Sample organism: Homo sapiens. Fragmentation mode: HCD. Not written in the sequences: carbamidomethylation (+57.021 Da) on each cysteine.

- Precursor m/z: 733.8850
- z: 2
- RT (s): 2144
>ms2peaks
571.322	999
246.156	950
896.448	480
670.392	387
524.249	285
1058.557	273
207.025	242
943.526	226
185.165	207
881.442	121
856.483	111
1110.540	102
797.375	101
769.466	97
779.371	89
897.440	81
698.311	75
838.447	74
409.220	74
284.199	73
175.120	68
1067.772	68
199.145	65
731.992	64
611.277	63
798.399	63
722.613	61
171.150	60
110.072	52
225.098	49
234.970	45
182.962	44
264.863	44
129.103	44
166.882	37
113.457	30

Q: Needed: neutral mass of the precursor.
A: In daltons, 1465.755, from (m/z − 1.00728) × 2.

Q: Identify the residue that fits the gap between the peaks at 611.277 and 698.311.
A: Peak-to-peak difference 87.034; matches serine (S), residue mass 87.032.

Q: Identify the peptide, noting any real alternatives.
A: LASHDSSVVPLDAR, high

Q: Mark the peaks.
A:
- y5, 571.32
- y2, 246.16
- b9, 896.45
- y6, 670.39
- b5, 524.25
- y10, 1058.56
- y9, 943.53
- y8, 856.48
- b8, 797.38
- y7, 769.47
- b8-H2O, 779.37
- b7, 698.31
- b4, 409.22
- y1, 175.12
- internal VV, 199.15
- b6, 611.28
- internal VV-CO, 171.15
- imm(H), 110.07
- internal SH, 225.10

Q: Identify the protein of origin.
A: Conserved oligomeric Golgi complex subunit 6 (COG6, Q9Y2V7), residues 453 to 466.